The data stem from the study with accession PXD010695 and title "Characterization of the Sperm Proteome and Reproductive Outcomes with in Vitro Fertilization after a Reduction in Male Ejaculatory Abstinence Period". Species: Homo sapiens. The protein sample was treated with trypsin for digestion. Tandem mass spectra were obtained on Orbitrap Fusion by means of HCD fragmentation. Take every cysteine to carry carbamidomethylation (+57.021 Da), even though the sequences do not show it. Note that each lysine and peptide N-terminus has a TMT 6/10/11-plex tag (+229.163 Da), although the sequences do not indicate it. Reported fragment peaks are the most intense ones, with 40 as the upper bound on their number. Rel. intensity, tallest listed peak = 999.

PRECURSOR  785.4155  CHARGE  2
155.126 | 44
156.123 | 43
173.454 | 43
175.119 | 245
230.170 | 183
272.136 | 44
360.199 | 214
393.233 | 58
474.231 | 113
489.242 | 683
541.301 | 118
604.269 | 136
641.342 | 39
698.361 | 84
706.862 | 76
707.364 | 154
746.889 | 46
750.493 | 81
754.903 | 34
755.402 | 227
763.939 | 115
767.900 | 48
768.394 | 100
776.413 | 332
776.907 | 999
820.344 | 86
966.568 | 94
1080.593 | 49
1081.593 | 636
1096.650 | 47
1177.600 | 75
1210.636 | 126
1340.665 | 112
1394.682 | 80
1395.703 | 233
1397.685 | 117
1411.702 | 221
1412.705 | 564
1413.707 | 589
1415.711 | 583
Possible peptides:
  YKSEDEANR, probability 0.99
Mods: only the fixed ones
Molecular formula: C61[13C]8H110N16[15N]2O23
Calculated mass: 1568.8200 Da
Bond coverage: 7 of 8
Species: Homo sapiens
Order not shown by the fragments: S3-E4
Fragment assignments: 175.12 y1, 360.20 y3, 489.24 y4, 604.27 y5, 820.34 y7, 1177.60 y8, 393.23 b1, 750.49 b2, 966.57 b4, 1081.59 b5, 541.30 b5²⁺, 1210.64 b6, 641.34 b7²⁺, 698.36 b8²⁺, 272.14 y2-NH3, 776.41 prec-H2O²⁺, 776.91 prec-NH3²⁺, 230.17 cleaved tag